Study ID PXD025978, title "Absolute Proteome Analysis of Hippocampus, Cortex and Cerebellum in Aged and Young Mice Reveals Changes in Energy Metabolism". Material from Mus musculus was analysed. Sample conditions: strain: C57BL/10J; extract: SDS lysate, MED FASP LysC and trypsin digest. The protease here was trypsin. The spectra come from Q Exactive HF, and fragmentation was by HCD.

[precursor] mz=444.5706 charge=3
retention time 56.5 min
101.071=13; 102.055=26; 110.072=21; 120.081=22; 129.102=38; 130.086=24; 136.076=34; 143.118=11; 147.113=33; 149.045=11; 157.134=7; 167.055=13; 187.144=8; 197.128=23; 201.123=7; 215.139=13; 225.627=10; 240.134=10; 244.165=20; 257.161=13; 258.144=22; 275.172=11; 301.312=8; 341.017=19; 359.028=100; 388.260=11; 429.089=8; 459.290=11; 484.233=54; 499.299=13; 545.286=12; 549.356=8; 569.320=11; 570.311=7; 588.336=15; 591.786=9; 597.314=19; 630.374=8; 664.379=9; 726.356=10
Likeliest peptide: ELCRIEEALQK
Estimated probability: 99%
Formula: C56H98N16O19S; Error: -1.1 ppm; Cleavages seen: 6 of 10; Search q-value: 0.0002; From protein: Intermembrane lipid transfer protein VPS13C (Vps13c, Q8BX70); Protein positions: 114-124; Protein's organism: Mus musculus; Measured neutral mass: 1330.690 Da; Stretches of unproven order: E1-L2, C3-E6
Peak identities: 101.071 -> immonium Q; 102.055 -> a(1); 129.102 -> y(1)-18; 130.086 -> y(1)-17; 147.113 -> y(1); 215.139 -> a(2); 257.161 -> y(2)-18; 258.144 -> y(2)-17; 275.172 -> y(2); 388.260 -> y(3); 459.290 -> y(4); 484.233 -> b(4)-18; 545.286 -> y(9)^2; 588.336 -> y(5); 597.314 -> b(5)-18; 726.356 -> b(6)-18